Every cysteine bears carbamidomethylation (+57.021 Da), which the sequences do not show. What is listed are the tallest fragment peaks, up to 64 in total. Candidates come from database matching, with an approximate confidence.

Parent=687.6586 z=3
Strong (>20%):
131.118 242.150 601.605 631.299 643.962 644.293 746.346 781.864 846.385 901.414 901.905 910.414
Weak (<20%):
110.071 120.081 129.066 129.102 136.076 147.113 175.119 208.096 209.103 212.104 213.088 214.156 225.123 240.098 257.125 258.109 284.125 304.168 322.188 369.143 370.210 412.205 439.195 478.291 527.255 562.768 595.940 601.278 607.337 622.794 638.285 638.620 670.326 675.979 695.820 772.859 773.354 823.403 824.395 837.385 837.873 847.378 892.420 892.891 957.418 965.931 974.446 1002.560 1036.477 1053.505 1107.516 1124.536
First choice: LQQEATEHATESEERFR (99%)
Modified residues: none
Formula: C85H133N27O33
Calculated mass: 2059.9559 Da
Error: -0.9 ppm
Bond coverage: 14 of 16
Protein: EMILIN-1 (EMILIN1, Q9Y6C2)
Position in protein: 692-708
Species: Homo sapiens
Observed mass: 2059.954 Da
Fragment ions: H immonium (110.07), F immonium (120.08), y1+ (175.12), int HA (209.10), a2+ (214.16), b2-NH3+ (225.12), int QE-H2O (240.10), b2+ (242.15), int QQ (257.13), int QE (258.11), y4++ (304.17), y2+ (322.19), b3+ (370.21), y6++ (412.21), int ATEH (439.20), y3+ (478.29), y8++ (527.26), y9++ (562.77), y4+ (607.34), y10-NH3++ (622.79), y10++ (631.30), y11++ (695.82), y12++ (746.35), y13-H2O++ (772.86), y13-NH3++ (773.35), y13++ (781.86), y6+ (823.40), y14-H2O++ (837.39), y14-NH3++ (837.87), y14++ (846.39), y15-H2O++ (901.41), y15-NH3++ (901.91), y15++ (910.41), y16-NH3++ (965.93), y16++ (974.45), y8-NH3+ (1036.48), y8+ (1053.51), y9-NH3+ (1107.52), y9+ (1124.54)

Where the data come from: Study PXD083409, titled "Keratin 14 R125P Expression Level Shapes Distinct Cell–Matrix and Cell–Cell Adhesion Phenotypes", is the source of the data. The sample was prepared from Homo sapiens. Sample conditions: material: integrin adhesion complexes from keratinocytes; time: 72 h culture; extract: DTBP-crosslinked integrin adhesion complex isolation, in-gel trypsin digestion. Proteolytic enzyme: trypsin. Note that the instrument was Q Exactive HF.